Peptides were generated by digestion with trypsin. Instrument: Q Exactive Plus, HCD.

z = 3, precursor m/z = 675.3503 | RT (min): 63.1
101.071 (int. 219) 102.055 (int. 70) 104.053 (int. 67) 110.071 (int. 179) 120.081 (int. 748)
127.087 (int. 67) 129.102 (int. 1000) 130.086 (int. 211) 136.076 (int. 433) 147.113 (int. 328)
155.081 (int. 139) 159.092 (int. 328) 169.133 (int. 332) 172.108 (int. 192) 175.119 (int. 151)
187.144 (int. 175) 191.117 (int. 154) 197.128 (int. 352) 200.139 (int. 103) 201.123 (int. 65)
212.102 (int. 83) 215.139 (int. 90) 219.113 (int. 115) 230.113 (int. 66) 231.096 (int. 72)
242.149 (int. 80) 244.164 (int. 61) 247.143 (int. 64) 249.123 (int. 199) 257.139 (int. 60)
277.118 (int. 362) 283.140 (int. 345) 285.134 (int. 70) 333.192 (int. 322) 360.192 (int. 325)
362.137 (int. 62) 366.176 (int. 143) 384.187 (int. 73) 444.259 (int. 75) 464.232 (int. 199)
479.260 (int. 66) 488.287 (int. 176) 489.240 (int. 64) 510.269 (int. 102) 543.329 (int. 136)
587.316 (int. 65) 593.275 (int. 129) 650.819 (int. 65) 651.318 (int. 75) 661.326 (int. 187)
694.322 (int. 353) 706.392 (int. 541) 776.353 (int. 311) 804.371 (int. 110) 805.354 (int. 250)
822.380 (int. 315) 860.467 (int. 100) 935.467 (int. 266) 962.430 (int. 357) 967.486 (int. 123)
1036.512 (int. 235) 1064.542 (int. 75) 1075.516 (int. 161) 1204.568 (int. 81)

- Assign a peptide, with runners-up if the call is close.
  * FAKPVYPGQTLQTEMWK: 99%

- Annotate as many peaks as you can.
  101.07: Q immonium, 102.06: E immonium, 104.05: M immonium, 120.08: F immonium, 127.09: int PG-CO, 129.10: y1-H2O, 130.09: y1-NH3, 136.08: Y immonium, 147.11: y1, 155.08: int PG, 159.09: W immonium, 169.13: int PV-CO, 187.14: int TL-CO, 191.12: a2, 197.13: int PV, 200.14: int AK, 212.10: int QT-H2O, 215.14: int TL, 219.11: b2, 230.11: int QT, 231.10: int TE, 242.15: int LQ, 283.14: int PGQ, 333.19: y2, 360.19: int PVY, 362.14: int TEM, 384.19: int PGQT, 444.26: b4, 464.23: y3, 488.29: int KPVY, 543.33: b5, 593.28: y4, 650.82: y11-H2O 2+, 651.32: y11-NH3 2+, 694.32: y5, 706.39: b6, 804.37: y6-H2O, 805.35: y6-NH3, 822.38: y6, 860.47: b8, 935.47: y7, 1036.51: y8, 1204.57: y10-NH3

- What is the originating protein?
  Peroxisomal multifunctional enzyme type 2 (HSD17B4, P51659), residues 563 to 579.

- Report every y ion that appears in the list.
  y1, y2, y3, y4, y5, y6, y7 and y8.

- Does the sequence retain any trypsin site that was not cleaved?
  Missed cleavages: none.

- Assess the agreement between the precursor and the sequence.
  The calculated m/z equals 675.3485; accordingly, the error equals +2.6 ppm.